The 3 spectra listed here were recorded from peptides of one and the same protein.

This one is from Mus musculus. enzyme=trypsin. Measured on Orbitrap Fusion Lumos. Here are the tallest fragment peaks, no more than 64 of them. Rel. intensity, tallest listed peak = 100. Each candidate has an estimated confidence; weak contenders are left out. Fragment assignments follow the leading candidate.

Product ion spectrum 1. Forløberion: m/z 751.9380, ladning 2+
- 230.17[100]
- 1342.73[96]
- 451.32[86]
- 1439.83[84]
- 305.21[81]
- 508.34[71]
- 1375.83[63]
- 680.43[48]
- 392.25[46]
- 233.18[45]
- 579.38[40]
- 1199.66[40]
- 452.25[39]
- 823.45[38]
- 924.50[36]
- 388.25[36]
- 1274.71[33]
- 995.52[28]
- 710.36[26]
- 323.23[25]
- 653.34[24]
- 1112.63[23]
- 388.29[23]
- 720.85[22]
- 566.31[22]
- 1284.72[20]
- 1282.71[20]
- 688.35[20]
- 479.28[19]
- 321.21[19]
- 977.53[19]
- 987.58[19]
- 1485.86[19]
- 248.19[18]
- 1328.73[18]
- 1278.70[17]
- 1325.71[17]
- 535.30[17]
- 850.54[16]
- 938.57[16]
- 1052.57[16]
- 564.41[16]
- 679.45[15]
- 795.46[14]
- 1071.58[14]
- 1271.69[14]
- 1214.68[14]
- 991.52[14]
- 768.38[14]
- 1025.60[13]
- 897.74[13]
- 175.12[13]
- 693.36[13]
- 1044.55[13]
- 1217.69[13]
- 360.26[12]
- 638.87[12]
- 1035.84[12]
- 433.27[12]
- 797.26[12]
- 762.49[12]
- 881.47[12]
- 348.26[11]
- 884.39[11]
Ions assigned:
305.21 whole tag
388.25 y5-H2O++
392.25 b1
451.32 y1
479.28 b2
508.34 y2
566.31 b3
579.38 y3
653.34 b4
680.43 y4
710.36 b5
795.46 a6
823.45 b6
850.54 y6
924.50 b7
977.53 b8-H2O
Peptide candidates:
1) [+304.2071]-SSSSGLTAGK[+304.2071] | high

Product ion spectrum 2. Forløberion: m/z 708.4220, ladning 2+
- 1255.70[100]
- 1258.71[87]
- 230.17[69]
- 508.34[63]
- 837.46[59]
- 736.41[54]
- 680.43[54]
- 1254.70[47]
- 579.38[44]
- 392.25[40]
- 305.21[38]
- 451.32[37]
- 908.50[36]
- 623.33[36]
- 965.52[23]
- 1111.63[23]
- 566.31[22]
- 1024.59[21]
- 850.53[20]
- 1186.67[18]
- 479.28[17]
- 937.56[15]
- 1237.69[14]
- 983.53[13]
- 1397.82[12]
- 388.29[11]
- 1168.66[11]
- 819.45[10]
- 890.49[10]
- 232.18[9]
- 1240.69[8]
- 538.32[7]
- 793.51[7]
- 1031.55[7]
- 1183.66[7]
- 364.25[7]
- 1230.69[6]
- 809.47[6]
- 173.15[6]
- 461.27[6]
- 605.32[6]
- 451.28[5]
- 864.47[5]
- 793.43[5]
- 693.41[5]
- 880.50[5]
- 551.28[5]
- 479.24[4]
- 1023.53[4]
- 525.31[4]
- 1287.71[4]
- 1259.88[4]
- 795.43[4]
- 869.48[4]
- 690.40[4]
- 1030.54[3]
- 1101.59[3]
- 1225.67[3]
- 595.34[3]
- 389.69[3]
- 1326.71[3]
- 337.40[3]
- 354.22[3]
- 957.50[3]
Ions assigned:
305.21 whole tag
364.25 a1
392.25 b1
451.28 a2
451.32 y1
461.27 b2-H2O
479.28 b2
508.34 y2
538.32 a3
566.31 b3
579.38 y3
595.34 a4
605.32 b4-H2O
623.33 b4
680.43 y4
736.41 b5
793.51 y5
809.47 a6
819.45 b6-H2O
837.46 b6
850.53 y6
880.50 a7
890.49 b7-H2O
908.50 b7
937.56 y7
965.52 b8
1024.59 y8
Peptide candidates:
1) [+304.2071]-SSSGLTAGK[+304.2071] | high

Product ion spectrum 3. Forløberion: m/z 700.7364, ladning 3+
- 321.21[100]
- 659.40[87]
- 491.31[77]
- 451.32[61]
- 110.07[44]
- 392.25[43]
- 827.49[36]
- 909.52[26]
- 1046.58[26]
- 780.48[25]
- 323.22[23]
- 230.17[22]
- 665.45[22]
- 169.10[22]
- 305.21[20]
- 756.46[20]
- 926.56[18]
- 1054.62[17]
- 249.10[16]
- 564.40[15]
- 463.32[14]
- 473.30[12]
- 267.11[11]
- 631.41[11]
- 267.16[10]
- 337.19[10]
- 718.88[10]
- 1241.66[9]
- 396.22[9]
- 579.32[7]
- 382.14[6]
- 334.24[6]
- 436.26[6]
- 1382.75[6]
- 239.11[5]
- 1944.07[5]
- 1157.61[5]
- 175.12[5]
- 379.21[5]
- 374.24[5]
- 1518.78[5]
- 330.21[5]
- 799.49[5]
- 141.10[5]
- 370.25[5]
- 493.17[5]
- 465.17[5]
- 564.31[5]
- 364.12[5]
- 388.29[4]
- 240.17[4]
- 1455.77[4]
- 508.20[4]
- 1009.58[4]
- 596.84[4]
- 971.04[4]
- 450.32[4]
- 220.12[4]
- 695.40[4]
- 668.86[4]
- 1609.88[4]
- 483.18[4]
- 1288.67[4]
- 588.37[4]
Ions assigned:
110.07 imm(H)
141.10 internal PA-CO
169.10 internal PA
239.11 internal HE-CO
249.10 internal HE-H2O
267.11 internal HE
305.21 whole tag
337.19 internal PAPA
364.12 internal HED-H2O
382.14 internal HED
392.25 b1
396.22 internal PAVQ
436.26 internal PAPAV
451.32 y1
463.32 a2
473.30 b2-H2O
483.18 internal HEDT
491.31 b2
564.31 internal PAPAVQ
564.40 y2
631.41 a4
659.40 b4
665.45 y3
756.46 b5
780.48 y4
827.49 b6
909.52 y5
926.56 b7
1046.58 y6
1054.62 b8
1157.61 y7-NH3
1518.78 b12-H2O
1609.88 y12
Peptide candidates:
1) [+304.2071]-SVPAPAVQHEDTIK[+304.2071] | high

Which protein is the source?
MICOS complex subunit Mic60 (Immt, Q8CAQ8).

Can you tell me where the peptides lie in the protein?
SSSSGLTAGK (36-45), SSSGLTAGK (37-45), SVPAPAVQHEDTIK (156-169).

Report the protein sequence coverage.
Of the 757 residues in the protein, the peptides cover 24, or 3%.